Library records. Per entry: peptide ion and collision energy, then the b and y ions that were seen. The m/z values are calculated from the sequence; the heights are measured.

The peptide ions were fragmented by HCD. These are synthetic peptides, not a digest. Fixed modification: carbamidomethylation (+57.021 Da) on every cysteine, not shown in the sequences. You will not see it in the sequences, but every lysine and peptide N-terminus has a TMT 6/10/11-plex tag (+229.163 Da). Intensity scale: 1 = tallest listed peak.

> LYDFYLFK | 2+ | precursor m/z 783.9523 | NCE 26
621.345   1.00 b3+
946.560   0.82 y5+
343.254   0.37 b1+
1224.650   0.34 y7+
376.276   0.27 y1+
523.344   0.26 y2+
1044.560   0.23 b6+
506.318   0.19 b2+
636.428   0.19 y3+
799.492   0.19 y4+
931.476   0.19 b5+
1061.587   0.19 y6+
768.413   0.18 b4+
1191.629   0.13 b7+

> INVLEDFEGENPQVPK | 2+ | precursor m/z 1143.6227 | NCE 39
473.328   1.00 y2+
457.297   0.25 b2+
556.366   0.20 b3+
913.519   0.19 b6+
343.254   0.14 b1+
376.276   0.14 y1+
669.450   0.13 b4+
797.508   0.10 y5+
798.492   0.10 b5+
572.397   0.08 y3+
1189.630   0.05 b8+
1060.588   0.04 b7+
1375.694   0.03 b10+
1489.737   0.03 b11+
1246.652   0.02 b9+
911.551   0.01 y6+

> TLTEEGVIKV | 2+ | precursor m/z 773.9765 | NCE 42
331.218   1.00 b1+
860.456   0.84 b6+
475.344   0.63 y2+
444.302   0.50 b2+
959.525   0.50 b7+
588.428   0.45 y3+
674.392   0.39 b4+
803.435   0.38 b5+
545.350   0.37 b3+
744.518   0.27 y5+
1072.609   0.18 b8+
873.561   0.17 y6+
715.437   0.14 b9++
1103.651   0.11 y8+
687.497   0.08 y4+
1002.603   0.07 y7+
1216.735   0.06 y9+

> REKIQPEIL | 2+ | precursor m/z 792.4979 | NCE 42
670.409   1.00 b7++
557.361   0.83 b5++
493.332   0.27 b4++
386.271   0.26 b1+
515.314   0.26 b2+
605.887   0.25 b6++
1113.714   0.19 b5+
535.345   0.18 y7++
726.951   0.11 b8++
872.572   0.09 b3+
985.656   0.09 b4+
245.186   0.08 y2+
1339.810   0.08 b7+
132.102   0.06 y1+
1069.682   0.06 y7+

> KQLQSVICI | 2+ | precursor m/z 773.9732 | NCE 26
628.411   1.00 b7++
708.426   0.62 b8++
571.869   0.54 b6++
292.133   0.24 y2+
522.334   0.10 b5++
405.217   0.09 y3+
1255.814   0.09 b7+
478.818   0.07 b4++
1142.730   0.07 b6+
587.428   0.02 b1+
828.571   0.02 b3+
956.629   0.02 b4+
1043.661   0.02 b5+
715.487   0.01 b2+

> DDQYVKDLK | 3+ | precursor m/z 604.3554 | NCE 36
460.224   1.00 b2+
489.360   0.91 y2+
661.853   0.79 b7++
676.421   0.52 y7++
376.276   0.50 y1+
345.197   0.39 b1+
588.283   0.28 b3+
612.392   0.26 y6++
751.346   0.25 b4+
733.935   0.23 y8++
481.326   0.22 y4++
850.414   0.22 b5+
530.860   0.17 y5++
718.395   0.17 b8++
961.645   0.11 y4+
1060.713   0.06 y5+

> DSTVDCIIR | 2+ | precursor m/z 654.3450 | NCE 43
175.119   1.00 y1+
747.372   0.95 b5+
561.318   0.93 y4+
907.403   0.59 b6+
963.493   0.48 y8+
345.197   0.46 b1+
533.277   0.40 b3+
632.345   0.27 b4+
432.229   0.24 b2+
288.203   0.14 y2+
876.461   0.14 y7+
1133.571   0.13 b8+